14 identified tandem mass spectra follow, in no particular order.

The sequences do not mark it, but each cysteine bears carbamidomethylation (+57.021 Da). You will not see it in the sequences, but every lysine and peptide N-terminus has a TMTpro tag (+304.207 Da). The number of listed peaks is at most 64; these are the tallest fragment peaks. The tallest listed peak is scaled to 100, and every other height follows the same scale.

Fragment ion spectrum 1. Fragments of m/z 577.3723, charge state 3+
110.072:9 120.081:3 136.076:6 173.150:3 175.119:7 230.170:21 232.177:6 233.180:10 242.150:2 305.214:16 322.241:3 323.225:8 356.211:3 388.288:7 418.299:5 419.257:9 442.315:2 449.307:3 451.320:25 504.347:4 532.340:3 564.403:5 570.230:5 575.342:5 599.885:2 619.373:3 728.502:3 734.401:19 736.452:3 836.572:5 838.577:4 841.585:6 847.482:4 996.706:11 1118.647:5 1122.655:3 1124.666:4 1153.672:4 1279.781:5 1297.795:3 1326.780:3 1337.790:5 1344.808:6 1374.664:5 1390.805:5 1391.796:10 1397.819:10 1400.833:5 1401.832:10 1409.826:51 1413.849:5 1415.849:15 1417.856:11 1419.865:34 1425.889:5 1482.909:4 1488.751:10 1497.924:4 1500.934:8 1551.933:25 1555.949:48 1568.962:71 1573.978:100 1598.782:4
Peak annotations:
y1 451.32
y2²⁺ 442.32
y3 996.71
y5²⁺ 599.89
b1 419.26
b2 532.34
b3 619.37
b4 734.40
b5 847.48
b6 1279.78
a2 504.35
cleaved tag 305.21
Potential peptides: {"NISDLKK": "good, 90%"}

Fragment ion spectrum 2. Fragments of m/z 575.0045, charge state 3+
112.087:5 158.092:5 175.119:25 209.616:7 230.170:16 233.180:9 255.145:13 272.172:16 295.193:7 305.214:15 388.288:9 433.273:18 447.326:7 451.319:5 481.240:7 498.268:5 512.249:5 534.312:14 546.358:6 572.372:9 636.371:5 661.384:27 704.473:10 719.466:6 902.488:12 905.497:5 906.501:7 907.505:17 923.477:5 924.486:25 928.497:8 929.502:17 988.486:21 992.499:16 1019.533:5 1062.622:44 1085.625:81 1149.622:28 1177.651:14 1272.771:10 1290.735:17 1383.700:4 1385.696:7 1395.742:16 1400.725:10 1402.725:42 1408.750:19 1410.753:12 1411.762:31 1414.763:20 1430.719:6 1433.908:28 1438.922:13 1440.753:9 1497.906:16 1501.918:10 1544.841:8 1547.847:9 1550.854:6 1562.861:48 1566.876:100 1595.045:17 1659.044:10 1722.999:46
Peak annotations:
y1 175.12
y2 272.17
y3 704.47
y6 1062.62
y7 1177.65
y8 1290.74
b1 433.27
b2 546.36
b3 661.38
b6 1019.53
y1-NH3 158.09
y2-NH3 255.15
parent 1723.00
immonium R-NH3 112.09
cleaved tag 305.21
Potential peptides: {"QIDTQEKPR": "firm, 99%"}

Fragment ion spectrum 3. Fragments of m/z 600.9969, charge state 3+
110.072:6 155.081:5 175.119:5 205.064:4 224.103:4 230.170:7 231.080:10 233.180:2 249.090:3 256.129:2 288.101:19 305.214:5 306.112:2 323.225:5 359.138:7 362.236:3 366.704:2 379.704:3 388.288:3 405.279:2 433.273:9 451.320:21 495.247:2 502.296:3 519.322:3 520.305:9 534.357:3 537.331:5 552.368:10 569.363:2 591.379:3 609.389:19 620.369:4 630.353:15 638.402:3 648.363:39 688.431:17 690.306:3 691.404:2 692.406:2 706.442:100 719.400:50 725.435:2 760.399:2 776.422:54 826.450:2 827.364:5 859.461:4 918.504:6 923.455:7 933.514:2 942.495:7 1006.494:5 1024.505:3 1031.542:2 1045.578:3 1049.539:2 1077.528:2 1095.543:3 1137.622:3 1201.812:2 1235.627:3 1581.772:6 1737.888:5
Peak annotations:
y1 451.32
y2 552.37
y3 609.39
y4 706.44
b1 362.24
b2 433.27
b3 520.31
b4 648.36
b5 719.40
b6 776.42
b7 923.46
b8 1024.51
b9 1095.54
y2-H2O 534.36
y3-H2O 591.38
y4-H2O 688.43
b3-H2O 502.30
b4-H2O 630.35
b7-CH4SO 859.46
b8-H2O 1006.49
b9-CH4SO 1031.54
b9-H2O 1077.53
a2 405.28
a4 620.37
a5 691.40
internal PG 155.08
internal GM[Oxidation] 205.06
internal M[Oxidation]T-H2O 231.08
internal M[Oxidation]T 249.09
internal PGT 256.13
internal GM[Oxidation]T-H2O 288.10
internal GM[Oxidation]T 306.11
cleaved tag 305.21
Potential peptides: {"GASQAGM[Oxidation]TAPGTK": "firm, 99%"}

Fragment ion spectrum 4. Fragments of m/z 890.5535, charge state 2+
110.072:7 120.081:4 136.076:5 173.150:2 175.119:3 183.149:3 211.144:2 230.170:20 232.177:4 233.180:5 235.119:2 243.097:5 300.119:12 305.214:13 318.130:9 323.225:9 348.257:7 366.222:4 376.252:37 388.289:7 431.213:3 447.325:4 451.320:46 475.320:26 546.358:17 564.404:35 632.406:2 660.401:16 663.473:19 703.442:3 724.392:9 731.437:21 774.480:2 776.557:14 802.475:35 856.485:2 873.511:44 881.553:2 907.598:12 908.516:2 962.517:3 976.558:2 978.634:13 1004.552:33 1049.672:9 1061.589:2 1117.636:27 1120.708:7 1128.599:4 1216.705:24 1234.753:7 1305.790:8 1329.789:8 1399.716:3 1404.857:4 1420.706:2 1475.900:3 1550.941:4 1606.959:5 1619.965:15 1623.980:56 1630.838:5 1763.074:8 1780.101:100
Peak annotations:
y1 451.32
y2 564.40
y3 663.47
y4 776.56
y5 907.60
y6 978.63
y7 1049.67
y8 1120.71
y9 1234.75
y10 1305.79
y11 1404.86
b1 376.25
b2 475.32
b3 546.36
b4 660.40
b5 731.44
b6 802.48
b7 873.51
b8 1004.55
b9 1117.64
b10 1216.71
b11 1329.79
b7-NH3 856.49
a1 348.26
a2 447.33
a4 632.41
a5 703.44
a6 774.48
a8 976.56
parent-H2O²⁺ 881.55
parent 1780.10
cleaved tag 305.21
Potential peptides: {"AVANAAAMLVLK": "firm, 99%"}

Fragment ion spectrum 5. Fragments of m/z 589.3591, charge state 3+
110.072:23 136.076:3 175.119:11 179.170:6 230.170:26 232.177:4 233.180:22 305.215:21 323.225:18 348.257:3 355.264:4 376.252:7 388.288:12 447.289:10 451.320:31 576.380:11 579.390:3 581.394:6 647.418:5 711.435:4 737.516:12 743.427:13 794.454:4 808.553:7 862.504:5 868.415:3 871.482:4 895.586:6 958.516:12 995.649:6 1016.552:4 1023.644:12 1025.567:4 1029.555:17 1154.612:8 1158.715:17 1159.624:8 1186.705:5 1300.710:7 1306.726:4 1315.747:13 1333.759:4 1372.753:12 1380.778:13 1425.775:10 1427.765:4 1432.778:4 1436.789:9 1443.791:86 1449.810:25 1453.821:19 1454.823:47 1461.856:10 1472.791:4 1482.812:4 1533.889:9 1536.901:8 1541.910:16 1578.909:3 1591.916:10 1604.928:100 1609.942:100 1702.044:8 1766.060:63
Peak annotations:
y1 451.32
y3 743.43
y4 871.48
y5 958.52
y6 1029.56
b1 737.52
b2 808.55
b3 895.59
b4 1023.64
b5 1186.71
b6 1315.75
a4 995.65
a5 1158.72
parent 1766.06
immonium Y 136.08
cleaved tag 305.22
Potential peptides: {"KASQYEK": "good, 90%"}

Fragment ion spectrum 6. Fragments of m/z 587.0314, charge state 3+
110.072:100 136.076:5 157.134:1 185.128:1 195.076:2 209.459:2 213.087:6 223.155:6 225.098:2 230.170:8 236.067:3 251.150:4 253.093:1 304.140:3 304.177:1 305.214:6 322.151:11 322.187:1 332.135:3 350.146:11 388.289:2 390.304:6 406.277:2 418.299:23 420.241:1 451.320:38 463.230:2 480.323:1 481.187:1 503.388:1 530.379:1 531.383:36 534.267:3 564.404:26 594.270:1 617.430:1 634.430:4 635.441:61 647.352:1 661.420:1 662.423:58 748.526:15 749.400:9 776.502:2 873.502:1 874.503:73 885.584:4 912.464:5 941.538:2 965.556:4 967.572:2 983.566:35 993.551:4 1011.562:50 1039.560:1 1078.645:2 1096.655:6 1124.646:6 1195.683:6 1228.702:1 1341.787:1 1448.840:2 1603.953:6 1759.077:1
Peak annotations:
y1 451.32
y2 564.40
y3 635.44
y4 748.53
y5 885.58
y8 1228.70
y9 1341.79
b1 418.30
b2 531.38
b3 662.42
b5 874.50
b6 1011.56
b7 1124.65
b8 1195.68
y3-H2O 617.43
b6-H2O 993.55
a1 390.30
a2 503.39
a3 634.43
a6 983.57
a7 1096.66
parent 1759.08
internal IA-CO 157.13
internal IA 185.13
internal PD 213.09
internal HI-CO 223.16
internal DH-CO 225.10
internal HI 251.15
internal DH 253.09
internal HIA 322.19
internal PDH 350.15
internal PDHI 463.23
internal MPDH 481.19
internal PDHIA 534.27
internal PDHIAI 647.35
immonium H 110.07
cleaved tag 305.21
Potential peptides: {"ILMPDHIAIK": "firm, 99%"}

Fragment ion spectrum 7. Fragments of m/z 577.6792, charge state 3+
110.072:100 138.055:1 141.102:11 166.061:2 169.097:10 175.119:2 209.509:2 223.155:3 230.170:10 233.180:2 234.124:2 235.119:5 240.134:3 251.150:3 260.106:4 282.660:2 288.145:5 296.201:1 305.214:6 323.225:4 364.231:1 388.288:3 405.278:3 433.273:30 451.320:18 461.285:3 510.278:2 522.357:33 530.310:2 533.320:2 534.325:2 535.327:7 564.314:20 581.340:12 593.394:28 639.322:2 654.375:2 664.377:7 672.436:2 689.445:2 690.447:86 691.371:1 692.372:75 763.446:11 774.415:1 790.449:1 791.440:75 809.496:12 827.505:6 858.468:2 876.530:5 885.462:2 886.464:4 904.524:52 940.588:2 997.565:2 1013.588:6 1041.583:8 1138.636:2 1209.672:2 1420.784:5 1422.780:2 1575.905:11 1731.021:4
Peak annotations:
y1 451.32
y2 522.36
y3 593.39
y4 690.45
y5 827.51
y6 940.59
b1 433.27
b2 564.31
b3 692.37
b4 791.44
b5 904.52
b6 1041.58
b7 1138.64
b8 1209.67
y4-H2O 672.44
b4-NH3 774.42
a1 405.28
a3 664.38
a4 763.45
a5 876.53
a6 1013.59
parent 1731.02
internal PA-CO 141.10
internal PA 169.10
internal LH-CO 223.16
internal HP 235.12
internal PAA 240.13
internal LH 251.15
internal MQ 260.11
immonium H 110.07
cleaved tag 305.21
Potential peptides: {"QMQVLHPAAK": "firm, 99%"}

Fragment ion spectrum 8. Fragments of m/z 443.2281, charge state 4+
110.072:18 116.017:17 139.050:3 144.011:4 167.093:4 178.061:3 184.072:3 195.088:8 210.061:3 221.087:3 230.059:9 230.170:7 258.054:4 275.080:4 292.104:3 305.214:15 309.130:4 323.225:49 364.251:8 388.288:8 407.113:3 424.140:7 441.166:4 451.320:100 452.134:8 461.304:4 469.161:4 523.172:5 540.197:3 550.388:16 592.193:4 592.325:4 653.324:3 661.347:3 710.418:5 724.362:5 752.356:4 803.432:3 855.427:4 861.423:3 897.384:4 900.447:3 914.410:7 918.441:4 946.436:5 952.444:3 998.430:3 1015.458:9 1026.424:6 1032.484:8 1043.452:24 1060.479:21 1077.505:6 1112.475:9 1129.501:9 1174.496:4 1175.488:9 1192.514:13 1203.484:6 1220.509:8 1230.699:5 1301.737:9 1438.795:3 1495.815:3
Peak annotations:
y1 451.32
y2 550.39
y3 710.42
y9²⁺ 653.32
b7 1060.48
b8 1220.51
b6-NH3 914.41
b7-NH3 1043.45
b8-NH3 1203.48
a7 1032.48
a8 1192.51
internal NGH 309.13
immonium H 110.07
cleaved tag 305.21
Potential peptides: {"CNGHASECVK": "good, 90%"}

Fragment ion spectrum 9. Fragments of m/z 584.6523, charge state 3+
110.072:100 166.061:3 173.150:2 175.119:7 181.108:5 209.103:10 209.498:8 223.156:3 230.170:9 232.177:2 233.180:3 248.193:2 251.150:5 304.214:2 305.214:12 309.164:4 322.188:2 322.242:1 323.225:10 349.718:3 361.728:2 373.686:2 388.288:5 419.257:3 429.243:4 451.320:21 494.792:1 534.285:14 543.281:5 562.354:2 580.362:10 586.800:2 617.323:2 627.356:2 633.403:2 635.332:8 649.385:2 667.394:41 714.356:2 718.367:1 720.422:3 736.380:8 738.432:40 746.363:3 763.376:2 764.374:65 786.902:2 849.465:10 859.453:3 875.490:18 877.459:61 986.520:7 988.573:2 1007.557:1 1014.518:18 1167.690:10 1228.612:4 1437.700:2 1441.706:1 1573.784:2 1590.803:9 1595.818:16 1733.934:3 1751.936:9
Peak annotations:
y1 451.32
y2 580.36
y3 667.39
y4 738.43
y5 875.49
y6 988.57
y6²⁺ 494.79
b1 419.26
b2 534.29
b3 635.33
b4 764.37
b5 877.46
b6 1014.52
b7²⁺ 543.28
b8²⁺ 586.80
y2-H2O 562.35
y3-H2O 649.39
y4-H2O 720.42
y5-H2O²⁺ 429.24
b3-H2O 617.32
b4-H2O 746.36
b5-H2O 859.45
a4 736.38
a5 849.47
a6 986.52
parent 1751.94
internal HA-CO 181.11
internal HA 209.10
internal LH-CO 223.16
internal LH 251.15
internal LHA 322.19
immonium H 110.07
cleaved tag 305.21
Potential peptides: {"NDTELHASEK": "firm, 99%"}

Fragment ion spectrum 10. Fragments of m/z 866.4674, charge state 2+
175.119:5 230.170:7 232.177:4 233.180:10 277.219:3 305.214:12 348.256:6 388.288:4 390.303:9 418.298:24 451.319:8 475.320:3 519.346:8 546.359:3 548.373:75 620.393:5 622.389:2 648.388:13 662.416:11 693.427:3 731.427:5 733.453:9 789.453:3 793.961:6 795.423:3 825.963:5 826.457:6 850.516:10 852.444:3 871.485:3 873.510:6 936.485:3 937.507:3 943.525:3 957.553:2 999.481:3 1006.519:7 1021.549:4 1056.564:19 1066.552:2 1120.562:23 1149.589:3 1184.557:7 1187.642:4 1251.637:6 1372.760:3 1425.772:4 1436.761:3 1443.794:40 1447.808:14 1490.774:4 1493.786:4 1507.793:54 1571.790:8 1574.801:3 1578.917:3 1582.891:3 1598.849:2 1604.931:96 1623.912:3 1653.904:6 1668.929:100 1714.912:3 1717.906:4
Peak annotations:
y1 451.32
y2 548.37
y3 662.42
y4 733.45
y6 937.51
b1 418.30
b2 519.35
b3 648.39
b4 795.42
b5 852.44
b6 999.48
b8 1184.56
y6-CH4SO 873.51
y8-CH4SO 1149.59
b4-CH4SO 731.43
b7-CH4SO 1006.52
b8-CH4SO 1120.56
a1 390.30
a3 620.39
cleaved tag 305.21
Potential peptides: {"LTEM[Oxidation]GM[Oxidation]ANPK": "firm, 99%"}

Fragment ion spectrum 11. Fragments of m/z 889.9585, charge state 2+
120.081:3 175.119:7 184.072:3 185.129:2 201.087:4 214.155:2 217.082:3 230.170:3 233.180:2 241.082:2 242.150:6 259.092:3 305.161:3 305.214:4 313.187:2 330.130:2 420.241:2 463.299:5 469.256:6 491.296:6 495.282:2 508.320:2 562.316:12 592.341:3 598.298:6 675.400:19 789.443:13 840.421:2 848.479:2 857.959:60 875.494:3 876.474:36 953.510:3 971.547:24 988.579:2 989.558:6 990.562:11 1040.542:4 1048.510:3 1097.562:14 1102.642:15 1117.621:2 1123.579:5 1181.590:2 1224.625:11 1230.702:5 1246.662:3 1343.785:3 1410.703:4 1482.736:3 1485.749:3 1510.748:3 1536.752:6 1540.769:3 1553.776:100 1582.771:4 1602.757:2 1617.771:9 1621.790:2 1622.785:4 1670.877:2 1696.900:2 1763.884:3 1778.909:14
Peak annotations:
y1 175.12
y3 469.26
y4 598.30
y6 840.42
y7 953.51
y8 1040.54
b1 491.30
b2 592.34
y2-NH3 305.16
y9-CH4SO 1123.58
y10-CH4SO 1224.63
b5-CH4SO 875.49
b6-CH4SO 988.58
b7-CH4SO 1117.62
b8-CH4SO 1246.66
a1 463.30
parent-CH4SO²⁺ 857.96
parent 1778.91
immonium F 120.08
cleaved tag 305.21
Potential peptides: {"WTM[Oxidation]SLLEEFFR": "good, 90%"}

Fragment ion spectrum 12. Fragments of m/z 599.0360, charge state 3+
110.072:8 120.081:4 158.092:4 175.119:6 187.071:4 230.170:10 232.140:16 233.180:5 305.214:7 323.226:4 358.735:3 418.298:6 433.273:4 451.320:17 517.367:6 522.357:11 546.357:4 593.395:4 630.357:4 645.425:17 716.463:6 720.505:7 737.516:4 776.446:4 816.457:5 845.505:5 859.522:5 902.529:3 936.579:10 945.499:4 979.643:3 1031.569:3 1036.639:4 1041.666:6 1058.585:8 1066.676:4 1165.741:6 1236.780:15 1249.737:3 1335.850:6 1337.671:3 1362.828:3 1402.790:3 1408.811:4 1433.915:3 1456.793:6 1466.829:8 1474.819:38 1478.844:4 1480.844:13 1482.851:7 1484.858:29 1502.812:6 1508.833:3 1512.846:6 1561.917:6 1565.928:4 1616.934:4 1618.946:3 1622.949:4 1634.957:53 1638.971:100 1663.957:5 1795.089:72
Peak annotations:
y1 175.12
y2 232.14
y6 630.36
y8 816.46
y9 945.50
y10 1058.59
b1 737.52
b3 979.64
b4 1066.68
b5 1165.74
b6 1236.78
b7 1335.85
y1-NH3 158.09
parent 1795.09
cleaved tag 305.21
Potential peptides: {"KLESVAVVEGR": "good, 90%"}

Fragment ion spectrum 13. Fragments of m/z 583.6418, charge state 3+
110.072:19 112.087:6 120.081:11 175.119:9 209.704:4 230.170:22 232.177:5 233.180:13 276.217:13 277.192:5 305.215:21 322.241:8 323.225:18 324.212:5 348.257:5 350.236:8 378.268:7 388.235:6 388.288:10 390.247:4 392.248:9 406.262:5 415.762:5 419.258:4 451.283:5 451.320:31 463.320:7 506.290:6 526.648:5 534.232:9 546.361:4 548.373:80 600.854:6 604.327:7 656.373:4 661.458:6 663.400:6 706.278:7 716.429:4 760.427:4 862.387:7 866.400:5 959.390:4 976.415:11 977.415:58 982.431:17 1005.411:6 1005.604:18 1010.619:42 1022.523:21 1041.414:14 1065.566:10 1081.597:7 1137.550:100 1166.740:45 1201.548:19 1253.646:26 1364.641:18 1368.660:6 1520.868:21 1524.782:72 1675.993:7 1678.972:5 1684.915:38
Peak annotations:
y1 451.32
y2 548.37
y3 663.40
y6 1081.60
b1 406.26
b7 1201.55
b3-CH4SO 604.33
b4-CH4SO 760.43
b6-CH4SO 1022.52
b7-CH4SO 1137.55
a1 378.27
immonium R-NH3 112.09
immonium F 120.08
cleaved tag 305.22
Potential peptides: {"TM[Oxidation]DRFDDPK": "firm, 98%"}

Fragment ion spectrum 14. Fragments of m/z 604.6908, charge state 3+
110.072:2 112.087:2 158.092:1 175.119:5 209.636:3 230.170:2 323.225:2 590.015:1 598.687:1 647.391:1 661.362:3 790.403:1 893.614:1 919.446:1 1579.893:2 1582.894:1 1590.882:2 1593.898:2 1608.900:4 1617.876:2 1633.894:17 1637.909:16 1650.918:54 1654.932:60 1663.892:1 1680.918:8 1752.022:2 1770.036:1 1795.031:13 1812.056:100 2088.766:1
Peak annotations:
y1 175.12
y7 661.36
y8 790.40
y9 919.45
b2 893.61
b6²⁺ 647.39
y1-NH3 158.09
parent-H2O³⁺ 598.69
parent 1812.06
immonium R-NH3 112.09
Potential peptides: {"KREEAAVSTGR": "good, 90%"}

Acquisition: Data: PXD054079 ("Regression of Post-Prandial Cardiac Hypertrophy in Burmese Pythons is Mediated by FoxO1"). The sample was sourced from Python bivittatus. The peptides come from proteins digested with trypsin. The measurements were made on Q Exactive HF-X. Fragments with a clear isotope pattern were recalculated as singly charged ions.